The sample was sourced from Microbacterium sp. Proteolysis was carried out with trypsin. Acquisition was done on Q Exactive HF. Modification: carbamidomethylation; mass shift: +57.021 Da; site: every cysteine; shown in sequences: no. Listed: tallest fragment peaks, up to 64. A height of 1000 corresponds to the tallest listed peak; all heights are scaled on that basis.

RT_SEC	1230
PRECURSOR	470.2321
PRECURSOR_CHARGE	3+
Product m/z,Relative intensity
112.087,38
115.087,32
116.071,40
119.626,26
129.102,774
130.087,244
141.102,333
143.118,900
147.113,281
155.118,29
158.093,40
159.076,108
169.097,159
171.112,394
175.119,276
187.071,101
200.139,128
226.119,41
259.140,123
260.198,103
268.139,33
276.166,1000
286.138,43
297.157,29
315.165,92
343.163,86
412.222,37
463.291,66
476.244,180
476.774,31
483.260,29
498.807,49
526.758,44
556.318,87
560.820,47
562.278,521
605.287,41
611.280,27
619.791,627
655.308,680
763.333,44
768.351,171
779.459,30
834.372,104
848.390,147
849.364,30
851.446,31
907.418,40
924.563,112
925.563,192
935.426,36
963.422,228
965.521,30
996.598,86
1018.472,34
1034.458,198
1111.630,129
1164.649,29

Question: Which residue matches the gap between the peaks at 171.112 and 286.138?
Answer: The residue matching the gap of 115.026 is aspartate (D), residue mass 115.027.

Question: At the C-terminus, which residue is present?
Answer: R, that is, arginine.

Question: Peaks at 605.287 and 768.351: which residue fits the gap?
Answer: Difference 163.064, in line with tyrosine (Y) (residue mass 163.063).

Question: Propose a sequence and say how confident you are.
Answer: VADAQRYEAETR
Confidence: very high

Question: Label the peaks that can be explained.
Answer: 112.087 imm R-NH3, 143.118 a2, 158.093 y1-NH3, 159.076 AD-CO internal, 171.112 b2, 175.119 y1, 187.071 AD internal, 259.140 y2-NH3, 276.166 y2, 286.138 b3, 476.244 y4, 526.758 y8^2+, 562.278 y9^2+, 605.287 y5, 611.280 y10-NH3^2+, 619.791 y10^2+, 655.308 y11^2+, 768.351 y6, 907.418 y7-NH3

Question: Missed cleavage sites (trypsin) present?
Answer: Cleavage did not occur after R6; the total is 1.

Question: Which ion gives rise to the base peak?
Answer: You are looking at y2 at m/z 276.166, which corresponds to the last 2 residues (TR), charge 1+.

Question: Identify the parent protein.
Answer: SPFH domain-containing protein (PWF71_03425, A0AAJ5VCI7, Microbacterium maritypicum), residues 306 to 317; number of other genes with the same peptide: 3.